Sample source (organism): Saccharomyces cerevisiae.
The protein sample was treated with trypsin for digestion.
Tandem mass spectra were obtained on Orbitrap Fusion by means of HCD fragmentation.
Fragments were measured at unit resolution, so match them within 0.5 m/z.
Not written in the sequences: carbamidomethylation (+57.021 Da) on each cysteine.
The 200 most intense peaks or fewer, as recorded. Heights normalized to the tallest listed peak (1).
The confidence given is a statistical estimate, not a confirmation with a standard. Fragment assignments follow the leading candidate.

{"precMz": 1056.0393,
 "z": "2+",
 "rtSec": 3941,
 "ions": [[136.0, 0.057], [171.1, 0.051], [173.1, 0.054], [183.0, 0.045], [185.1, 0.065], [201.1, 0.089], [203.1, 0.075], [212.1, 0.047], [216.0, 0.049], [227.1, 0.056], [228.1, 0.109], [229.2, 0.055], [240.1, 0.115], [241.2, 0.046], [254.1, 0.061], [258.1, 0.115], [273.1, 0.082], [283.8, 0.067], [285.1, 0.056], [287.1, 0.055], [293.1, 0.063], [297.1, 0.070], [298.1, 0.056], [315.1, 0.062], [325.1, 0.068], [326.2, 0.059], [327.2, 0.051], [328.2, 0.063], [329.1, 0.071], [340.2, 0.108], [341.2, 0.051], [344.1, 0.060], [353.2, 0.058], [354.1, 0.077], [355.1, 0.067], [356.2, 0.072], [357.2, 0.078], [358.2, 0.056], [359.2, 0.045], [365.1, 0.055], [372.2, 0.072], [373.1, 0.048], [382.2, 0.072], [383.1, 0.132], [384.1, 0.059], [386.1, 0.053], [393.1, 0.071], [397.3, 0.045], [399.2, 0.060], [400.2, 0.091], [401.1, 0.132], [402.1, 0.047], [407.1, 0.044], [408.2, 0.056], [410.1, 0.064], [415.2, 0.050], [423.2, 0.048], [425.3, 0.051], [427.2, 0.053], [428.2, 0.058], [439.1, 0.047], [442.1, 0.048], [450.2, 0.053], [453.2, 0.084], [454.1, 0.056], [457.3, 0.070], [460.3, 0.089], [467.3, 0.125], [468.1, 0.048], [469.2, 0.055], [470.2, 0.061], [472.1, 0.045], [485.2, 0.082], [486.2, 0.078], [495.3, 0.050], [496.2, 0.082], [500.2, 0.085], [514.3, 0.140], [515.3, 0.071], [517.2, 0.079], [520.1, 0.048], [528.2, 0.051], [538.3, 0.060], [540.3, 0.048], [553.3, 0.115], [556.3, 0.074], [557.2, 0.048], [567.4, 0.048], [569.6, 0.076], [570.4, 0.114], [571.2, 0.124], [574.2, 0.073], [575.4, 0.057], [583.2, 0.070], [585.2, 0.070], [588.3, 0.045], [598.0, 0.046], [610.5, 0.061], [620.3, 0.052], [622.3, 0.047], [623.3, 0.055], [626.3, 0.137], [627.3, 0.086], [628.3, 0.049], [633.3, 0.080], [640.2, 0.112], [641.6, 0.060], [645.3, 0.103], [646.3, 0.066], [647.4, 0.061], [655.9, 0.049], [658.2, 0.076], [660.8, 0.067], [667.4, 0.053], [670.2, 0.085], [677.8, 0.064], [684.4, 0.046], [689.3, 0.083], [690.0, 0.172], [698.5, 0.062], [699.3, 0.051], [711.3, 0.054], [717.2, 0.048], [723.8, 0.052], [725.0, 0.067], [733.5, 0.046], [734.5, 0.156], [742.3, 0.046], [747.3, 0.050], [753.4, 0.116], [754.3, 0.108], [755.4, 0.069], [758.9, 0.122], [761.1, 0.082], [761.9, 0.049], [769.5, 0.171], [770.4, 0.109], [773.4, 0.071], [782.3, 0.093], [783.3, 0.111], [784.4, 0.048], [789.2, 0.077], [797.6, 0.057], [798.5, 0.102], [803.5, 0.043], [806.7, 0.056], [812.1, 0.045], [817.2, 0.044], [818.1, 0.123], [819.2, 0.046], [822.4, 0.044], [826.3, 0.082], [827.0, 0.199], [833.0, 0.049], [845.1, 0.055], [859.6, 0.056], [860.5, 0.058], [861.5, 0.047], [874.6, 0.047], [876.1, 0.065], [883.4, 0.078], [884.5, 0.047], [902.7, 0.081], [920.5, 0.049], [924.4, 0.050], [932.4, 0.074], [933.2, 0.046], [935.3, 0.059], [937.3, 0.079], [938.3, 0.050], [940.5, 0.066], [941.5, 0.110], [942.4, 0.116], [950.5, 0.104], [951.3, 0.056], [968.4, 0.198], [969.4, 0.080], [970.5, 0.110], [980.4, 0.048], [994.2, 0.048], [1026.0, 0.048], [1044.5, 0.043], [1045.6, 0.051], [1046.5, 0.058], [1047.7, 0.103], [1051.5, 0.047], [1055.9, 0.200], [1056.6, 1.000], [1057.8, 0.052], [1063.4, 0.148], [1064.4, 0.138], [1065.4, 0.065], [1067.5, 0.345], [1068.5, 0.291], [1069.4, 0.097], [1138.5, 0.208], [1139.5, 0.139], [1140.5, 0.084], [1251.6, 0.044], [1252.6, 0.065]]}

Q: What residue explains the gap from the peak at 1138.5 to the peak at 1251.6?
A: Difference 113.1, in line with leucine or isoleucine (L/I) (residue mass 113.1).

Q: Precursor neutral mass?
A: The calculation (m/z − 1.00728) × 2 returns 2110.064 Da.

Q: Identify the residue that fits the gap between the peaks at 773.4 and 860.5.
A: The step is 87.1; serine (S) has residue mass 87.0 and matches it.

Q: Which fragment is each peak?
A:
- 203.1: y2+
- 273.1: b3+
- 386.1: b4+
- 460.3: y5+
- 500.2: b5-NH3+
- 571.2: b6-NH3+
- 574.2: y7+
- 588.3: b6+
- 645.3: b7+ or y8+
- 769.5: b16++
- 773.4: y10+
- 782.3: b8+
- 860.5: y11+
- 950.5: b9-H2O+
- 968.4: b9+
- 969.4: b9+ iso1
- 1044.5: y13+
- 1067.5: b10+
- 1068.5: b10+ iso1
- 1138.5: b11+
- 1139.5: b11+ iso1
- 1251.6: b12+

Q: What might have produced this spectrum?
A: SANLMAGHWVAISGAAGGLGSLA, almost certain

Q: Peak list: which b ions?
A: b3, b4, b6, b8, b9, b10, b11, b12 and b16.